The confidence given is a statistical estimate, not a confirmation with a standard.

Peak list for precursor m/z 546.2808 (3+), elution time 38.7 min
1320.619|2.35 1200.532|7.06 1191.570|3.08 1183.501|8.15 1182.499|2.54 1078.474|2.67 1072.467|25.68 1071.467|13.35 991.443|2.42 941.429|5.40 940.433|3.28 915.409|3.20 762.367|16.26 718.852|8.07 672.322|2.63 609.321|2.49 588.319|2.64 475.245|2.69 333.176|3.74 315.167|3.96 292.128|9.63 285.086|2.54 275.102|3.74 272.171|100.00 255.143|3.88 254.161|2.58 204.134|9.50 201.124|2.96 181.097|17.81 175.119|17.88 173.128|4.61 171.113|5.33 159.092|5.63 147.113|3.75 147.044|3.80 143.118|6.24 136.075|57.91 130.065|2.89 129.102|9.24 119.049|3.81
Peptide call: ISLDRENAEYIEGK
Estimated probability: 0.90
Could also be: none in contention
Formula: C70H113N19O26
Calculated mass: 1635.8104 Da
Precursor error: +6.2 ppm
Matched intensity: 32%
Observed mass: 1635.821 Da
Labelled peaks: 147.113 = y1, 204.134 = y2, 333.176 = y3, 609.321 = y5, 718.852 = y12^2, 762.367 = y13^2, 201.124 = b2, 1191.570 = b10, 129.102 = y1-18, 315.167 = y3-18, 173.128 = a2, 136.075 = immonium Y

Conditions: The sample derives from Maribacter sp. MAR_2009_72. The sample: strain: MAR_2009_72 (DSM 29384); material: cells; medium: HaHa_100V with 0.3 g/L casamino acids; treatment: galactose; dose: 2 g/L; time: harvest at OD600 0.25. Proteolysis: trypsin. Fragment spectra were generated by HCD and measured on Q Exactive HF.